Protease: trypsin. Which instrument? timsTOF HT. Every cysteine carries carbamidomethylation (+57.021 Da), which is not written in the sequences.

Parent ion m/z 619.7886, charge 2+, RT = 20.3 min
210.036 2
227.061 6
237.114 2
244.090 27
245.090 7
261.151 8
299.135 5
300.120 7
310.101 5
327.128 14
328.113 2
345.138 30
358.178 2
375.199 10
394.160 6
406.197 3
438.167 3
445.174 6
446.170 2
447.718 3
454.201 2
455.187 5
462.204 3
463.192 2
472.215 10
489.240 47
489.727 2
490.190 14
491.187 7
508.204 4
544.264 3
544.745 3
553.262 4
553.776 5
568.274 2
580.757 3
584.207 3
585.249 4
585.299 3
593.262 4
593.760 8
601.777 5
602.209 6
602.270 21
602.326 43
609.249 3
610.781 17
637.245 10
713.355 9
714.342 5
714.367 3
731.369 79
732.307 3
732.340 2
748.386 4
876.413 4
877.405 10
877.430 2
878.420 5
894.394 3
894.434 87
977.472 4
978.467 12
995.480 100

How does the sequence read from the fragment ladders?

Neutral precursor mass: 1237.563 Da, from m/z 619.7886 at charge 2+.

The y ions, taken from the C-terminus, build up from water plus a proton (19.018):
y2 261.151: +242.133 = a gap (could be E + L/I, or K + N, in either order)
y3 375.199: +114.048 = N
y4 489.240: +114.041 = N
y5 602.326: +113.086 = L/I
y6 731.369: +129.043 = E
y7 894.434: +163.065 = Y
y8 995.480: +101.046 = T
From the final y ion to the whole peptide (MH+): 243.09 = a gap (could be D + Q, or E + N, or G + W, in either order)

Here is the b series, read from the N-terminus and starting from a proton (1.007):
b2 244.090: +243.083 = a gap (could be D + Q, or E + N, or G + W, in either order)
b3 345.138: +101.048 = T
b4 508.204: +163.066 = Y
b5 637.245: +129.041 = E

Sequence with mass gaps: [243.083]TYELNN[242.133]. I and L are not distinguished.

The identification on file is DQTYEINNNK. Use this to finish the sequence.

The gap of 243.083 is DQ, calculated 243.086.
The gap of 242.133 is NK, calculated 242.138.
The peptide's calculated mass is 1237.557 Da.

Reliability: 99%
Ion assignments:
ion	m/z
y2+	261.151
y3+	375.199
y4+	489.240
y5+	602.326
y6+	731.369
y7+	894.434
y7++	447.718
y8+	995.480
b2+	244.090
b3+	345.138
b4+	508.204
b5+	637.245
y4-NH3+	472.215
y5-NH3+	585.299
y6-H2O+	713.355
y6-NH3+	714.342
y7-H2O+	876.413
y7-NH3+	877.405
y8-H2O+	977.472
y8-NH3++	489.727
y9-H2O++	553.262
b3-H2O+	327.128
b3-NH3+	328.113
b4-H2O+	490.190
a5+	609.249
prec-H2O++	610.781
internal TYE	394.160
internal YEI	406.197